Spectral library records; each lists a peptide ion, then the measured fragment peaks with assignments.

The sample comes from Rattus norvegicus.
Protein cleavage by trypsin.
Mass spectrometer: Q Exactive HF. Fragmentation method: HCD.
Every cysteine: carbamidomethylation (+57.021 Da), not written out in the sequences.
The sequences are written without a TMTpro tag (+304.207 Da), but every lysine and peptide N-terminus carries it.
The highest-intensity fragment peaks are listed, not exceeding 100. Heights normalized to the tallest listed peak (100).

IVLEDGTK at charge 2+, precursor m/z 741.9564
120.081,1.5
136.076,10.1
158.093,2.3
159.092,1.5
173.150,2.8
174.153,4.4
175.119,13.1
176.160,3.0
179.170,1.5
185.165,2.4 (internal VL-CO)
210.344,1.5
210.372,2.0
210.378,3.8
213.160,2.0 (internal VL)
222.157,1.8
223.108,1.4
229.130,2.6
230.170,41.5
232.177,2.2
233.180,6.4
248.194,3.6
286.151,5.0
288.142,1.5
296.198,1.4
304.024,3.1
304.162,3.0
304.211,1.5
304.230,5.3
305.182,1.6
305.214,51.9 (tag ion)
323.225,2.9
330.141,2.2
367.216,4.8
370.172,1.8
380.227,2.4
388.288,6.0
390.303,54.0 (a1)
417.296,2.3
417.313,1.8
418.298,100.0 (b1)
424.237,2.0
438.234,3.1
451.320,33.9 (y1)
453.268,1.5
489.336,5.2
489.372,5.0 (a2)
517.367,45.9 (b2)
531.383,4.5
551.290,1.4
552.368,6.6 (y2)
572.373,3.7
591.379,2.3 (y3-H2O)
602.456,2.7 (a3)
609.390,38.0 (y3)
618.415,2.4
630.451,17.0 (b3)
636.372,2.0
643.410,6.4
663.400,9.9
666.868,1.5
706.406,1.6 (y4-H2O)
707.410,2.2
709.888,6.9
724.417,12.5 (y4)
756.495,2.8
759.494,12.0 (b4)
761.405,1.4
782.479,1.7
810.420,1.4
835.450,3.3 (y5-H2O)
853.459,8.7 (y5)
868.512,2.0
874.521,16.2 (b5)
887.387,1.4
888.393,2.3
910.489,1.4
931.543,2.7 (b6)
966.543,9.1 (y6)
1001.477,3.3
1004.591,2.7 (a7)
1032.589,2.9 (b7)
1050.598,1.4
1065.611,7.7 (y7)
1178.694,2.5
1189.602,2.0
1243.617,1.6
1244.618,2.3
1253.736,1.4
1257.632,4.6
1258.631,8.4
1260.643,7.6
1261.643,9.5
1263.648,10.8
1308.762,1.8
1310.765,1.6
1322.761,1.8
1324.770,1.8
1325.776,6.0
1326.782,8.3
1327.784,9.9
Estimated probability: 99%

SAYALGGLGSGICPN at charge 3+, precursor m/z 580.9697
120.081,31.7
136.076,20.0 (Imm-Y)
143.118,12.8
145.061,5.0
156.066,9.3
157.134,4.3
158.092,17.3
159.076,5.4
159.092,25.0
167.082,5.1
171.113,11.4
175.119,23.1
183.113,4.4
184.072,4.9
185.092,7.3
187.071,9.1
201.123,12.1
212.103,4.2 (y2-H2O)
213.069,5.6
213.087,40.1 (y2-NH3)
215.103,5.7
215.114,7.4
217.134,21.1
223.155,4.4
227.139,34.1
228.134,8.2 (internal LGG)
229.118,5.9
230.113,93.8 (y2)
230.170,19.8
232.140,47.6
233.180,6.6
234.124,3.9
240.134,4.8
241.064,6.9
245.129,4.6
251.150,9.8
255.134,18.9
256.093,5.0
258.091,5.2
269.161,5.2
273.134,8.1
287.171,8.4
297.156,4.0
301.129,9.6
304.021,4.9
304.032,4.1
305.214,21.2 (tag ion)
312.178,5.9
313.114,4.6
315.166,4.4 (internal GLGS)
319.172,9.8
323.225,5.5
349.195,8.2
362.113,5.2
372.134,7.5 (y3-H2O)
373.118,5.4 (y3-NH3)
390.144,16.1 (y3)
390.304,7.7
392.246,20.5 (b1)
397.683,4.5
405.737,4.6
406.262,4.6
418.298,21.4
420.241,18.3
434.259,24.7
435.288,5.4 (a2)
445.273,5.3 (b2-H2O)
447.202,4.3
451.320,41.5
463.283,43.2 (b2)
466.241,12.3
477.299,5.5
494.236,8.8
505.294,47.9
521.289,9.9
549.284,40.7
564.359,4.7
577.273,7.9
578.330,4.2
590.383,8.2
592.284,6.7
598.352,16.8 (a3)
618.378,42.6
620.357,10.3
626.347,71.1 (b3)
637.399,23.8
648.353,25.9
657.299,20.8
669.389,8.7 (a4)
697.384,100.0 (b4)
717.447,5.6
778.349,6.7
794.358,13.2
796.358,11.9
810.468,12.4 (b5)
832.474,25.6
860.432,18.4
867.490,10.4 (b6)
907.442,6.9
924.511,26.7 (b7)
Estimated probability: 99%